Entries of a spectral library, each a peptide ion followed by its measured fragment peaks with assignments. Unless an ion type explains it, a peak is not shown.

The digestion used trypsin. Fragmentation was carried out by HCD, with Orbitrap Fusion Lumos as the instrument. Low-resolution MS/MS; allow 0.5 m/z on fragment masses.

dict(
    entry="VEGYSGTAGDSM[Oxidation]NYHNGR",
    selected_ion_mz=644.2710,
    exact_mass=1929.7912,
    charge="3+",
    data=[(201.18,893,"a2"),(229.15,808,"b2"),(232.16,137,"y2"),(286.18,512,"b3"),(346.27,322,"y3"),(421.27,280,"a4"),(483.26,312,"y4"),(484.30,112,"y4 iso1"),(497.98,168,"y8^2+"),(518.28,250,"b5-18"),(584.05,297,"y10^2+"),(619.51,337,"y11^2+"),(638.34,113,"precursor-18^3+"),(670.01,239,"y12^2+"),(698.49,574,"y13^2+"),(742.06,983,"y14^2+"),(760.43,113,"y6"),(823.29,136,"y15^2+"),(852.13,1000,"y16^2+"),(907.59,194,"y17-18^2+ or y7"),(916.57,238,"y17^2+"),(994.43,134,"y8"),(1166.46,245,"y10"),(1167.52,125,"y10 iso1"),(1237.50,138,"y11")]
)
Confidence: confident